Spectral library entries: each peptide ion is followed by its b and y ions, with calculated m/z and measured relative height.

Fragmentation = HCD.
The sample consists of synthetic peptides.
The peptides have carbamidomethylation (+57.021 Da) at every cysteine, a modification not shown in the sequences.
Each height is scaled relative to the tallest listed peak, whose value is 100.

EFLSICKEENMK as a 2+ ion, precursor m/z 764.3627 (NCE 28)
147.113 <34> [y1]
277.118 <100> [b2]
278.153 <18> [y2]
390.202 <25> [b3]
392.196 <24> [y3]
469.707 <9> [y7^2+]
477.234 <20> [b4]
521.239 <20> [y4]
526.249 <11> [y8^2+]
569.765 <56> [y9^2+]
626.307 <85> [y10^2+]
650.281 <26> [y5]
699.841 <38> [y11^2+]
778.376 <30> [y6]
938.407 <89> [y7]
1007.487 <10> [b8]
1051.491 <41> [y8]
1136.529 <10> [b9]
1138.523 <95> [y9]
1250.572 <14> [b10]
1251.607 <37> [y10]
1381.613 <8> [b11]

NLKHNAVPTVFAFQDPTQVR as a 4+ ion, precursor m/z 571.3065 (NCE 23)
247.148 <18> [b4^2+]
300.677 <35> [y5^2+]
339.688 <12> [b6^2+]
358.190 <12> [y6^2+]
389.222 <18> [b7^2+]
422.220 <6> [y7^2+]
431.575 <6> [b12^3+]
480.598 <6> [b13^3+]
495.754 <12> [y8^2+]
503.294 <6> [y4]
537.806 <29> [b10^2+]
600.346 <82> [y5]
611.341 <35> [b11^2+]
646.859 <100> [b12^2+]
715.373 <53> [y6]
720.393 <24> [b13^2+]
753.391 <12> [y13^2+]
777.437 <18> [b7]
784.423 <6> [b14^2+]
841.936 <12> [b15^2+]
843.432 <24> [y7]

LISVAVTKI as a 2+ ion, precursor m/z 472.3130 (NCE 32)
132.102 <20> [y1]
227.175 <38> [b2]
260.197 <30> [y2]
314.207 <8> [b3]
361.245 <41> [y3]
460.313 <14> [y4]
531.350 <28> [y5]
630.419 <10> [y6]
717.451 <100> [y7]
830.535 <12> [y8]

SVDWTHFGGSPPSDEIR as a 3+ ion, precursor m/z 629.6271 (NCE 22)
187.108 <22> [b2]
302.135 <5> [b3]
358.682 <2> [y6^2+]
407.209 <70> [y7^2+]
417.246 <3> [y3]
532.273 <2> [y4]
537.736 <3> [b10^2+]
586.262 <5> [b11^2+]
619.305 <6> [y5]
649.810 <3> [y12^2+]
700.334 <8> [y13^2+]
716.357 <25> [y6]
793.373 <13> [y14^2+]
813.410 <16> [y7]
850.887 <100> [y15^2+]
957.464 <2> [y9]
987.432 <2> [b9]
1074.464 <19> [b10]

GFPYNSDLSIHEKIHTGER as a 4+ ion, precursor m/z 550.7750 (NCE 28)
175.119 <3> [y1]
205.097 <12> [b2]
300.148 <3> [y5^2+]
361.183 <3> [y3]
369.528 <5> [y9^3+]
407.223 <2> [y10^3+]
420.738 <2> [y7^2+]
462.231 <5> [y4]
473.928 <14> [y12^3+]
485.259 <3> [y8^2+]
512.271 <6> [y13^3+]
541.281 <8> [y14^3+]
553.789 <17> [y9^2+]
579.296 <21> [y15^3+]
599.290 <6> [y5]
610.331 <6> [y10^2+]
633.650 <17> [y16^3+]
653.847 <9> [y11^2+]
666.001 <100> [y17^3+]
710.389 <8> [y12^2+]
767.902 <11> [y13^2+]
811.418 <17> [y14^2+]
840.469 <3> [y7]
868.440 <30> [y15^2+]
869.931 <5> [b15^2+]
949.971 <12> [y16^2+]
969.511 <3> [y8]

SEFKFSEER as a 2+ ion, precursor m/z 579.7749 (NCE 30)
175.119 <10> [y1]
217.082 <37> [b2]
304.162 <25> [y2]
364.150 <6> [b3]
398.203 <16> [y6^2+]
433.204 <4> [y3]
471.738 <49> [y7^2+]
492.245 <3> [b4]
520.236 <36> [y4]
536.259 <5> [y8^2+]
639.314 <9> [b5]
667.305 <100> [y5]
795.400 <32> [y6]
855.388 <3> [b7]
942.468 <29> [y7]

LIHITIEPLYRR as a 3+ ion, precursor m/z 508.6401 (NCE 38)
175.119 <34> [y1]
227.175 <2> [b2]
331.220 <2> [y2]
346.229 <10> [b6^2+]
352.714 <82> [y5^2+]
364.234 <29> [b3]
417.235 <8> [y6^2+]
473.777 <11> [y7^2+]
494.283 <3> [y3]
524.301 <100> [y8^2+]
580.843 <86> [y9^2+]
607.367 <5> [y4]
649.372 <22> [y10^2+]
704.420 <27> [y5]
833.463 <6> [y6]
1047.595 <10> [y8]

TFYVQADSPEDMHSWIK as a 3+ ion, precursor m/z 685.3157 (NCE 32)
147.113 <21> [y1]
249.123 <100> [b2]
260.197 <13> [y2]
335.687 <1> [y5^2+]
401.207 <2> [y6^2+]
412.187 <41> [b3]
446.276 <9> [y3]
458.721 <1> [y7^2+]
511.255 <4> [b4]
523.242 <1> [y8^2+]
533.308 <19> [y4]
571.769 <39> [y9^2+]
615.285 <21> [y10^2+]
670.367 <14> [y5]
672.798 <7> [y11^2+]
708.317 <9> [y12^2+]
772.346 <8> [y13^2+]
801.408 <13> [y6]
821.880 <5> [y14^2+]
903.412 <3> [y15^2+]
916.435 <11> [y7]
1045.477 <7> [y8]
1142.530 <33> [y9]
1229.562 <14> [y10]
1344.589 <13> [y11]
1415.626 <15> [y12]
1543.685 <2> [y13]

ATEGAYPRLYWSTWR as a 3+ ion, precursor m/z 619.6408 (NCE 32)
173.092 <11> [b2]
175.119 <6> [y1]
361.198 <1> [y2]
462.246 <2> [y3]
549.278 <8> [y4]
584.307 <1> [y8^2+]
632.833 <31> [y9^2+]
714.365 <24> [y10^2+]
735.357 <4> [y5]
749.883 <16> [y11^2+]
778.394 <100> [y12^2+]
842.915 <100> [y13^2+]
893.439 <9> [y14^2+]
898.421 <7> [y6]
1011.505 <2> [y7]

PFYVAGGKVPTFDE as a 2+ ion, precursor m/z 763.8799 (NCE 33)
148.060 <29> [y1]
245.128 <100> [b2]
263.087 <12> [y2]
408.192 <90> [b3]
410.156 <8> [y3]
507.260 <17> [b4]
578.297 <10> [b5]
608.256 <89> [y5]
635.319 <5> [b6]
707.325 <14> [y6]
715.354 <4> [y13^2+]
820.435 <7> [b8]
835.420 <4> [y7]
892.441 <5> [y8]
919.504 <8> [b9]
949.463 <17> [y9]
1020.500 <28> [y10]
1119.568 <11> [y11]
1282.631 <14> [y12]

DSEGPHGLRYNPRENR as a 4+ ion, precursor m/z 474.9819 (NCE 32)
175.119 <5> [y1]
203.066 <7> [b2]
289.162 <5> [y2]
336.183 <1> [y5^2+]
425.562 <8> [y10^3+]
471.248 <8> [y11^3+]
474.736 <13> [y7^2+]
503.599 <24> [y12^3+]
522.606 <100> [y13^3+]
565.620 <53> [y14^3+]
594.631 <10> [y15^3+]
637.839 <2> [y10^2+]

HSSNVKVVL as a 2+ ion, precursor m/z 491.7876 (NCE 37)
132.102 <6> [y1]
225.098 <43> [b2]
231.170 <20> [y2]
312.130 <4> [b3]
327.172 <4> [b6^2+]
376.706 <32> [b7^2+]
426.173 <35> [b4]
426.240 <5> [b8^2+]
458.334 <3> [y4]
525.242 <100> [b5]
653.337 <24> [b6]
752.405 <6> [b7]